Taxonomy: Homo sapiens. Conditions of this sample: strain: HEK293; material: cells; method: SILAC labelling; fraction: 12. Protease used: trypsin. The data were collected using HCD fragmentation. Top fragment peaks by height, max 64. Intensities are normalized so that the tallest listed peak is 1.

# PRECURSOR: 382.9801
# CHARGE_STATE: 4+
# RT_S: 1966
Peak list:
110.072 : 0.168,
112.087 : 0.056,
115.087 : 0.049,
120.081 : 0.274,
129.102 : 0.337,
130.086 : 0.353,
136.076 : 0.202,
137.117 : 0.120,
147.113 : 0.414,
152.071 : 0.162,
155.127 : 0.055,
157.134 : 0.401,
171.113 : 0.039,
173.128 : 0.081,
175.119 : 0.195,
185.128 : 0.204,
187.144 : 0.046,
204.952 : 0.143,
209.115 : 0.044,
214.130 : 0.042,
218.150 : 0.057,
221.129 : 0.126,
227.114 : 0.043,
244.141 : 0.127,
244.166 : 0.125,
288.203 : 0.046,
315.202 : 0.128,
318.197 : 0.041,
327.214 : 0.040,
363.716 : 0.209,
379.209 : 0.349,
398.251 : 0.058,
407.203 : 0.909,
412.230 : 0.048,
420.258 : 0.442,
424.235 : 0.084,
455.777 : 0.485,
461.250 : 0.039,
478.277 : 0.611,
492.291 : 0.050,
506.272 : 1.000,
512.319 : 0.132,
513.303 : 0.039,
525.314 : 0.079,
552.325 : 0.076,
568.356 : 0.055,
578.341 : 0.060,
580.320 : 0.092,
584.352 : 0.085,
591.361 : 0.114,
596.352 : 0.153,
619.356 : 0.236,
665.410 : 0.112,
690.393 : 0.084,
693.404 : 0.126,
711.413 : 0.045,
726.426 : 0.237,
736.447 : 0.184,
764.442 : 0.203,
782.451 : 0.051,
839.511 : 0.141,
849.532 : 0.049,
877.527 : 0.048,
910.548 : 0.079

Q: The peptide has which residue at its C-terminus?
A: Lysine, K.

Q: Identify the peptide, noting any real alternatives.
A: RSYVLALGRPTPAK
Confidence: 99%
Next best: none in contention

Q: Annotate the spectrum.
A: immonium R-NH3 at 112.087, y_1-H2O+ at 129.102, y_1-NH3+ at 130.086, immonium Y at 136.076, y_1+ at 147.113, LA-CO internal at 157.134, LG internal at 171.113, LA internal at 185.128, GR internal at 214.130, y_2+ at 218.150, b_2-NH3+ at 227.114, b_2+ at 244.141, y_3+ at 315.202, LGR internal at 327.214, y_7++ at 363.716, a_3+ at 379.209, ALGR internal at 398.251, b_3+ at 407.203, GRPT internal at 412.230, y_8++ at 420.258, y_9++ at 455.777, a_4+ at 478.277, b_4+ at 506.272, y_10++ at 512.319, y_5+ at 513.303, a_5+ at 591.361, b_5+ at 619.356, b_6+ at 690.393, y_7+ at 726.426, y_8+ at 839.511, y_9+ at 910.548

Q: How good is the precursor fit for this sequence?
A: theoretical_mz=382.9794; error=+1.8 ppm.

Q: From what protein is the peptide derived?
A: 2-(3-amino-3-carboxypropyl)histidine synthase subunit 2 (DPH2, Q9BQC3), residues 313 to 326.

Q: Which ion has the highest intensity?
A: m/z 506.272 is identified as b_4+, representing the first 4 residues (RSYV), charge 1+.